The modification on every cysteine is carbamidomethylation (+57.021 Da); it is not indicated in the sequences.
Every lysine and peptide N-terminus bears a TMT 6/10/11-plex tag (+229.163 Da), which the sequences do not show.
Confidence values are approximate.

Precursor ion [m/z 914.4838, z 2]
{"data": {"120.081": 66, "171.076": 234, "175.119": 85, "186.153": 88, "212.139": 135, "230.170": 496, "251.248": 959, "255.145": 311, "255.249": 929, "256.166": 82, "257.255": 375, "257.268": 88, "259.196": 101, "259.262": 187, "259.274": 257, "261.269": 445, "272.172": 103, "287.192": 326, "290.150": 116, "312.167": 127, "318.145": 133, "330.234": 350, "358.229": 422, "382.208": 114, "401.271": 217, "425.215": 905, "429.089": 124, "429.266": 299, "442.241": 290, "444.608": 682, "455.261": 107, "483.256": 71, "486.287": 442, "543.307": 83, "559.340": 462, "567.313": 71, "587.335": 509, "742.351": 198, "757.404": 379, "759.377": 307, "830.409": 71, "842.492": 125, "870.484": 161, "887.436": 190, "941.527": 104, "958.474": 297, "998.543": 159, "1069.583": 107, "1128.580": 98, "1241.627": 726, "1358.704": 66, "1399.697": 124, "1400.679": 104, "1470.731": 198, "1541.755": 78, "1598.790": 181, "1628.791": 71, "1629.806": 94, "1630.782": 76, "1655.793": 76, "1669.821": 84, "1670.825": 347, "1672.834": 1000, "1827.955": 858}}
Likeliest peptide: GAAGTP[Oxidation]GIAGAP[Oxidation]GFP[Oxidation]GPR
Estimated confidence: 75%
Explained peaks:
175.119 y1
272.172 y2
442.241 y4
759.377 y7
830.409 y8
887.436 y9
958.474 y10
1128.580 y12
1241.627 y13
1399.697 y15
1470.731 y16
287.192 b1
358.229 b2
429.266 b3
486.287 b4
587.335 b5
757.404 b7
870.484 b8
941.527 b9
998.543 b10
1069.583 b11
255.145 y2-NH3
312.167 y3-NH3
425.215 y4-NH3
742.351 y7-NH3
259.196 a1
330.234 a2
401.271 a3
559.340 a5
842.492 a8
1827.955 parent
171.076 int(P[Oxidation]G)
318.145 int(P[Oxidation]GF)
483.256 int(P[Oxidation]GIAGA)
120.081 imm. F
230.170 whole tag

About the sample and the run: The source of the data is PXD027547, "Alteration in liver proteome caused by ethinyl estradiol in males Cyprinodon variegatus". The sample comes from Cyprinodon variegatus. Sample conditions: run type: fraction series; material: liver; sex: male; TMT mix: 5 ethinyl estradiol 100 ng/L pools and 5 solvent control (DMSO) pools; time: 7 days exposure. Protein digestion was performed with trypsin. What were the spectra measured on? LTQ Orbitrap Elite.